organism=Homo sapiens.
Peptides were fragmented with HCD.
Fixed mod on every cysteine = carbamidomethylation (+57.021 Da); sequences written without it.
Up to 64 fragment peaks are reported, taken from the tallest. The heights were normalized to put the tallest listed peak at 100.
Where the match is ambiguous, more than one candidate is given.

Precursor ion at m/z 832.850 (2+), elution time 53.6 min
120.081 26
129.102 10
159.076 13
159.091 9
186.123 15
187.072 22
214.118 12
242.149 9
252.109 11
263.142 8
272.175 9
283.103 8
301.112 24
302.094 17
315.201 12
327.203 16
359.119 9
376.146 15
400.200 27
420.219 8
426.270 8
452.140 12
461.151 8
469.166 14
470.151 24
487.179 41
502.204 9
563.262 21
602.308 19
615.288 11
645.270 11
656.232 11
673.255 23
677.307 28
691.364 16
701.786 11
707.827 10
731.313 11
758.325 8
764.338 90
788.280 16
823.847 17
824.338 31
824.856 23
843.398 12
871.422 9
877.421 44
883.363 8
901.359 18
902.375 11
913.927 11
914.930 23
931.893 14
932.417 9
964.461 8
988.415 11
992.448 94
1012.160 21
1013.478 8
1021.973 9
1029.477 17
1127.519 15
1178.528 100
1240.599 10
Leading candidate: GEDGQWDLSNYHLM (confidence 0.99)
PTMs: none; Calculated mass: 1663.6937 Da; Backbone bonds with an ion: 12 of 13; Source protein: C-Jun-amino-terminal kinase-interacting protein 3 (MAPK8IP3, Q9UPT6); Location: 1027-1040; Protein's organism: Homo sapiens
Identified fragments: a2 (159.076); Imm-W (159.091); b2 (187.072); y2 (263.142); internal-DGQ (301.112); b3 (302.094); b4 (359.119); y3 (400.200); b5-H2O (469.166); b5-NH3 (470.151); b5 (487.179); internal-SNYH (502.204); y4 (563.262); b6-NH3 (656.232); b6 (673.255); y5 (677.307); b12++ (701.786); y12-NH3++ (731.313); b13++ (758.325); y6 (764.338); b7 (788.280); parent-H2O++ (823.847); parent-NH3++ (824.338); y7 (877.421); b8-H2O (883.363); b8 (901.359); y8 (992.448); y9 (1178.528)